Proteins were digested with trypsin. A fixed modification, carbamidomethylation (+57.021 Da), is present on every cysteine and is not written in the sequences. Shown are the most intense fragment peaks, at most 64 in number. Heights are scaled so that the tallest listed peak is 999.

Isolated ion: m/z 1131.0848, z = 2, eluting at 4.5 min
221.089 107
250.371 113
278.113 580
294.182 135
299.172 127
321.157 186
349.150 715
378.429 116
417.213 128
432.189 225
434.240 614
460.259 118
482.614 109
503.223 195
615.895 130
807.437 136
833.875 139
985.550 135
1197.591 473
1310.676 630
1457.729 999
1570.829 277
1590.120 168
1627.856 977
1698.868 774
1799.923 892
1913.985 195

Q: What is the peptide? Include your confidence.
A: YGGAITAGLFLNEFIRDEFK (0.99)

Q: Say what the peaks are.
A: 221.089 -> b2, 278.113 -> b3, 294.182 -> y2, 299.172 -> internal GGAI, 321.157 -> a4, 349.150 -> b4, 807.437 -> y6, 1197.591 -> y9, 1310.676 -> y10, 1457.729 -> y11, 1570.829 -> y12, 1627.856 -> y13, 1698.868 -> y14, 1799.923 -> y15

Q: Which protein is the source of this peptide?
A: Cytosol aminopeptidase (pepA, O25294, Helicobacter pylori), residues 433 to 452.

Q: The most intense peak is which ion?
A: m/z 1457.729 is identified as y11, representing the last 11 residues (FLNEFIRDEFK), charge 1+.

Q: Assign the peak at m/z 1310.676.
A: You are looking at y10 at m/z 1310.676, which corresponds to the last 10 residues (LNEFIRDEFK), charge 1+.